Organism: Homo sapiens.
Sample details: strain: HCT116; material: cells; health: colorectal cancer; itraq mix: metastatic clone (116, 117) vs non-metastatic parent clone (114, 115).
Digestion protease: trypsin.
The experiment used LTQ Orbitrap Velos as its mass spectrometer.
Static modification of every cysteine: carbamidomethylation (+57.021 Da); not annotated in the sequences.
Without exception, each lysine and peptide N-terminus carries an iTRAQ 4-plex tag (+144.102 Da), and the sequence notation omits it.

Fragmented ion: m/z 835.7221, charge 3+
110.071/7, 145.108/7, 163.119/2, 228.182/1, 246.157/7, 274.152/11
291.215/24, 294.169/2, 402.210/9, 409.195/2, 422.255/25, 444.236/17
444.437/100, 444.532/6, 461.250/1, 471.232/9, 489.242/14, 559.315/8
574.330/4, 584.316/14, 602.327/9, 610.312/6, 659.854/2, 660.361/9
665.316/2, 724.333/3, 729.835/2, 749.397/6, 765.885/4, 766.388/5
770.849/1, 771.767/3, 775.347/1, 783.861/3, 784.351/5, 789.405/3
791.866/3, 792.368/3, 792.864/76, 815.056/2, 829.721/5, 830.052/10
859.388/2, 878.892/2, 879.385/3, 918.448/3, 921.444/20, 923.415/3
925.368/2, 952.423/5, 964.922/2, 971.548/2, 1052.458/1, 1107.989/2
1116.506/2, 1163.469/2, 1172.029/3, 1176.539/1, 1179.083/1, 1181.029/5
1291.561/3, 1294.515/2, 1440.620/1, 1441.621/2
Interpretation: EQSIFGDHRDEEEETHMK [confident]
Chemical formula: C99[13C]6H161N29[15N]2O38S | Backbone bonds with an ion: 16 of 17 | From protein: Drebrin (DBN1, Q16643) | Protein's organism: Homo sapiens | Precursor neutral mass: 2504.144 Da | Residues the ladder does not order: G6-D7
Ion assignments:
110.071 → immonium H
145.108 → cleaved tag
246.157 → a1
274.152 → b1
291.215 → y1
294.169 → HR internal
402.210 → b2
409.195 → DHR internal
422.255 → y2
461.250 → a3
471.232 → b3-H2O
489.242 → b3
559.315 → y3
574.330 → a4
584.316 → b4-H2O
602.327 → b4
660.361 → y4
665.316 → b10++
724.333 → y10++
729.835 → b11++
749.397 → b5
783.861 → y11-H2O++
784.351 → y11-NH3++
789.405 → y5
792.864 → y11++
829.721 → precursor-H2O+++
830.052 → precursor-NH3+++
878.892 → y13++
879.385 → y13++ iso1
918.448 → y6
921.444 → b7
952.423 → y14++
964.922 → b15-H2O++
1107.989 → b17++
1116.506 → y17++
1176.539 → y8
1291.561 → y9